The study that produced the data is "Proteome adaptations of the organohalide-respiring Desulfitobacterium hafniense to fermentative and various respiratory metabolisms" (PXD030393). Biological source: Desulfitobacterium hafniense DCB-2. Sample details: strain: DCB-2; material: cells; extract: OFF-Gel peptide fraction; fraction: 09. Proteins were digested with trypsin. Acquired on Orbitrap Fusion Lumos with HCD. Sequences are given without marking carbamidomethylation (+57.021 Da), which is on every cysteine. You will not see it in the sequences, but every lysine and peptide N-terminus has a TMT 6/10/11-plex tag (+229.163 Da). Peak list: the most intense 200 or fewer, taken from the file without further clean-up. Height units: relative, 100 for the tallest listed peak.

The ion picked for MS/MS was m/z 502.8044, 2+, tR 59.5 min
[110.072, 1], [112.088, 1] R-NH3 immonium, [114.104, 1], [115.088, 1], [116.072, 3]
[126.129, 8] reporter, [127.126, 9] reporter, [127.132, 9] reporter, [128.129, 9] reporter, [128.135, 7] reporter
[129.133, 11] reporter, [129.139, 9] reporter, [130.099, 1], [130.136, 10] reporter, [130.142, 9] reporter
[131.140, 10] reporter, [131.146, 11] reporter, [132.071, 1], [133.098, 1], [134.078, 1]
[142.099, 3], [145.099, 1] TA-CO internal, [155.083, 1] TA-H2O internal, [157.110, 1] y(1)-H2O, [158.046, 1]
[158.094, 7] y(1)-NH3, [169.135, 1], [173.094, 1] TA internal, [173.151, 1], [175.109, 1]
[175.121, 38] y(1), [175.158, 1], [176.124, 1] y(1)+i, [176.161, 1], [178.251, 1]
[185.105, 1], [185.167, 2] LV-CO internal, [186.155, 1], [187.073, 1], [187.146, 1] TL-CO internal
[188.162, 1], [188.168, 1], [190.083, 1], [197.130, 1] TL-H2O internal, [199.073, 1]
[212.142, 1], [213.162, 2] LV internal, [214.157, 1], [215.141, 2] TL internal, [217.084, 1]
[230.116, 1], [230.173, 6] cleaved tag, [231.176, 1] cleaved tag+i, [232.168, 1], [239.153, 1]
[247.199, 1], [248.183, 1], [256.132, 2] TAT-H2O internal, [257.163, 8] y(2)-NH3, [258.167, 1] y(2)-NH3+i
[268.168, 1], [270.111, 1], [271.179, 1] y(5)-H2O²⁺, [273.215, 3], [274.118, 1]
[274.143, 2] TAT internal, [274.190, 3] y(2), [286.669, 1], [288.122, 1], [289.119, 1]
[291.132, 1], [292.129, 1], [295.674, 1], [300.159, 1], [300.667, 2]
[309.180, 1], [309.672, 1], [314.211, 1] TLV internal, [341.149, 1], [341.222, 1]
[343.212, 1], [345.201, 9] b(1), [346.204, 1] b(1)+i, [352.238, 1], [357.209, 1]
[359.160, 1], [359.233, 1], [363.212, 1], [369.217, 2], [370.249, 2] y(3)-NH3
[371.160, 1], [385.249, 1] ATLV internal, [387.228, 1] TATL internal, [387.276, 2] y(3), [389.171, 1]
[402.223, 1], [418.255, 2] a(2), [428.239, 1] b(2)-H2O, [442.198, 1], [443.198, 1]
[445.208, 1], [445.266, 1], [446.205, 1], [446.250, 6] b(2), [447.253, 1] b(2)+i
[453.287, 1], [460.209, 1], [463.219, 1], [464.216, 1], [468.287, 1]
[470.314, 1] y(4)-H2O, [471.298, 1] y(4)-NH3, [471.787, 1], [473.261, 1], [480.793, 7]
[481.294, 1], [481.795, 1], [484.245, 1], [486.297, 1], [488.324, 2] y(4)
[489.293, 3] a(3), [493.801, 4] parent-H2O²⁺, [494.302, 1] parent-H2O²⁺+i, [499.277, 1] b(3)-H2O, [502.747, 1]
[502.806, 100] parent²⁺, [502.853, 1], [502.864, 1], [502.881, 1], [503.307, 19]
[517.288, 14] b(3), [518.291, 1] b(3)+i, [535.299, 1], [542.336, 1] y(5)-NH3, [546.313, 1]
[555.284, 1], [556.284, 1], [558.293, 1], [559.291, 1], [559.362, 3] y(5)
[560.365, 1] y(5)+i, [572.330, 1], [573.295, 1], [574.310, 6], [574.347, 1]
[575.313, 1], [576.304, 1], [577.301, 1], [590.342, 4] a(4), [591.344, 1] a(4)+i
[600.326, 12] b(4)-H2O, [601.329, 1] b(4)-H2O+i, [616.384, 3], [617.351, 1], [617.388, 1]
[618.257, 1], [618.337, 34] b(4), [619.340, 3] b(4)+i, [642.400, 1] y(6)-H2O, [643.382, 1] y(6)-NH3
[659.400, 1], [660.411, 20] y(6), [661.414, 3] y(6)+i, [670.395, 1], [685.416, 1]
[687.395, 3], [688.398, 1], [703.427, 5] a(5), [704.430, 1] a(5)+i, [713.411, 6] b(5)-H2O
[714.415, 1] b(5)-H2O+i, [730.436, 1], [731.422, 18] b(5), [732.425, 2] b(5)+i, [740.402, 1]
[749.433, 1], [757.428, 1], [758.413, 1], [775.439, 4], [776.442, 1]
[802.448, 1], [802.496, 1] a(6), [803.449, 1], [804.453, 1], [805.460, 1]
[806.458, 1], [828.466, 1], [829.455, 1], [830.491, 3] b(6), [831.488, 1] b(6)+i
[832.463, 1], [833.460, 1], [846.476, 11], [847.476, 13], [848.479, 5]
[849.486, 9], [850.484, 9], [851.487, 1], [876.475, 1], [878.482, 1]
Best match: DTATLVR - confident
Bonds covered: 6 of 6; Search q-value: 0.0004; Protein: Putative cell wall binding repeat 2-containing protein (Dhaf_4483, B8FWI6); Residues: 673-679; Precursor neutral mass: 1003.594 Da